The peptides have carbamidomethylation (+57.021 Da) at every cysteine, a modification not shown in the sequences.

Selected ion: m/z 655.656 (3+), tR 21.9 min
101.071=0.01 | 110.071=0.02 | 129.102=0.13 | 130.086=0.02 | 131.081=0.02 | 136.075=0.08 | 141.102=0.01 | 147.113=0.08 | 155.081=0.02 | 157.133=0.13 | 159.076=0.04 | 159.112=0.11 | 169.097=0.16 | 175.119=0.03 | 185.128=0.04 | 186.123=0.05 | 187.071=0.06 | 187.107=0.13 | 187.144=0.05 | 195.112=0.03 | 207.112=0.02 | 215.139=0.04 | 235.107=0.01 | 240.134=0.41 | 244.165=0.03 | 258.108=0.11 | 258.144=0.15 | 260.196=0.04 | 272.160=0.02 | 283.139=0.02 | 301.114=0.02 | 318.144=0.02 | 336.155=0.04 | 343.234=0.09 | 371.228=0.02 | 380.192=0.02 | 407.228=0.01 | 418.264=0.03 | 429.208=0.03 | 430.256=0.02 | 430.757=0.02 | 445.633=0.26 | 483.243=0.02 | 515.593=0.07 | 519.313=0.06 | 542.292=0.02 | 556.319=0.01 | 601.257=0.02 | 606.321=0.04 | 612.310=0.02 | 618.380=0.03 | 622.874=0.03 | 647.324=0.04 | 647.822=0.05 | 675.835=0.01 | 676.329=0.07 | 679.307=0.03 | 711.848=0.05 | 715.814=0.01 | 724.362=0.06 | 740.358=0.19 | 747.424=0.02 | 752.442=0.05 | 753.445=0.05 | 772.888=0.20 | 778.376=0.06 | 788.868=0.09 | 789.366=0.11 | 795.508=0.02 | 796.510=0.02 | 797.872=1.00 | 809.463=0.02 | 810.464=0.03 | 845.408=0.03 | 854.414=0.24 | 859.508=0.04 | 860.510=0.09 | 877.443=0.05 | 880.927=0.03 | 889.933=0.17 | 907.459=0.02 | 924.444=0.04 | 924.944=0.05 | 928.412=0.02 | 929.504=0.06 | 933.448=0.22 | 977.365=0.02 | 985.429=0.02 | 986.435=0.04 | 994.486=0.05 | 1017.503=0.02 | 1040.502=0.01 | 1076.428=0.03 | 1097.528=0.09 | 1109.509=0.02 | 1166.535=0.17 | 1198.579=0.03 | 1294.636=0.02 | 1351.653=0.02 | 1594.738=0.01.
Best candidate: VSAIN[Deamidated]GAGKGDSCEVTGTIK
Chance of being right: 0.99
Also possible: nothing close
Calculated mass: 1963.9521 Da; Share of listed intensity explained: 67%; From protein: Titin (TTN, Q8WZ42); Residues: 29255-29274; Taxon: Homo sapiens; Neutral mass: 1963.946 Da
Labelled peaks: 129.10 = y1-18 | 130.09 = y1-17 | 131.08 = int. SA-28 | 147.11 = y1 | 157.13 = int. AI-28 | 159.08 = int. SA | 159.11 = a2 | 169.10 = b2-18 | 185.13 = int. AI | 186.12 = int. GK | 187.11 = b2 | 187.14 = int. TI-28 | 215.14 = int. TI | 240.13 = b3-18 | 258.14 = b3 | 260.20 = y2 | 272.16 = int. SAI | 301.11 = int. N[Deamidated]GAG | 343.23 = y3-18 | 371.23 = b4 | 418.26 = y4 | 519.31 = y5 | 601.26 = b13-17^2 | 618.38 = y6 | 647.82 = y12^2 | 676.33 = y13^2 | 711.85 = y14^2 | 740.36 = y15^2 | 747.42 = y7 | 788.87 = y16-18^2 | 789.37 = y16-17^2 | 797.87 = y16^2 | 845.41 = y17-18^2 | 854.41 = y17^2 | 880.93 = y18-18^2 | 889.93 = y18^2 | 907.46 = y8 | 924.44 = y19-18^2 | 924.94 = y19-17^2 | 933.45 = y19^2 | 994.49 = y9 | 1040.50 = b12-18 | 1109.51 = y10 | 1166.54 = y11 | 1294.64 = y12 | 1351.65 = y13 | 1594.74 = y16

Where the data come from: Organism: Homo sapiens. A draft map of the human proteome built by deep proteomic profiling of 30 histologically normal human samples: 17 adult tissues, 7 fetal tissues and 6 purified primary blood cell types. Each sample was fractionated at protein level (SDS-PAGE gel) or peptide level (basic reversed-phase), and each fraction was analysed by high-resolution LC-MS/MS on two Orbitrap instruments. Enzyme used for proteolysis: trypsin. The experiment used HCD for fragmentation.